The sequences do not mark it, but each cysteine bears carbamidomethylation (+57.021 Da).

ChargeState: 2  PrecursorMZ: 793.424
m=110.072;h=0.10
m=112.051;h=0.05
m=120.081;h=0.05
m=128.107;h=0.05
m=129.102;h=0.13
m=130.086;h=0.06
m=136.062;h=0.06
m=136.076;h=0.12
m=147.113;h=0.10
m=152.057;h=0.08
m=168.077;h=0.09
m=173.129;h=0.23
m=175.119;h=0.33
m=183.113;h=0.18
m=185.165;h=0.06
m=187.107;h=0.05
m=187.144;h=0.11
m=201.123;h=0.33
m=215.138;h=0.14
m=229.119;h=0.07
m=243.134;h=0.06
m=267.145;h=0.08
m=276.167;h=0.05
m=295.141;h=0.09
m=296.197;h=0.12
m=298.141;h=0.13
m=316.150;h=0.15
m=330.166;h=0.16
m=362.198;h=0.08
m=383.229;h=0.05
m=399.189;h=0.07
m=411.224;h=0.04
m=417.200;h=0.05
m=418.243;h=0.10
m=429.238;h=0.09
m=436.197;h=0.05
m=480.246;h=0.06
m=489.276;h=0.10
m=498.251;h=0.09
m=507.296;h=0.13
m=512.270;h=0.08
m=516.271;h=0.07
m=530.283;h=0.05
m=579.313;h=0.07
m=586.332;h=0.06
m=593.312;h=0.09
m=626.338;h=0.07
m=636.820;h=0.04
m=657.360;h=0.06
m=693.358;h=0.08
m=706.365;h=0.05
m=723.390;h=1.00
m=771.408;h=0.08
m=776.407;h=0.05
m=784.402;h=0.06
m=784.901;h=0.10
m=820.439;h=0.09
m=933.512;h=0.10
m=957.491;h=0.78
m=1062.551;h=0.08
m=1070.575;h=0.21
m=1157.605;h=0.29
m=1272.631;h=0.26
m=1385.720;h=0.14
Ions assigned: 175.119 is y1 +R, 489.276 is y4 +SIN, 586.332 is y5 +P, 657.360 is y6 +A, 820.439 is y7 +Y, 933.512 is y8 +L, 1062.551 is y9 +E, 706.365 is b13++, 185.165 is a2, 784.402 is precursor-H2O++, 784.901 is precursor-NH3++, 110.072 is imm. H, 136.076 is imm. Y
Match: VLSSHELYAPSINR 95%
Calculated mass: 1584.8260 Da; Source protein: Probable 3',5'-cyclic phosphodiesterase pde-6 (pde-6, Q9N2V9); Residues: 371-384; Species: Caenorhabditis elegans; Stretches of unproven order: V1-H5, S11-N13

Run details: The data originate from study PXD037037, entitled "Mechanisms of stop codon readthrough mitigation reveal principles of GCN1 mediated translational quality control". Species in the dataset: Caenorhabditis elegans and Homo sapiens. Cleavage enzyme: trypsin. Measured on Q Exactive HF (HCD).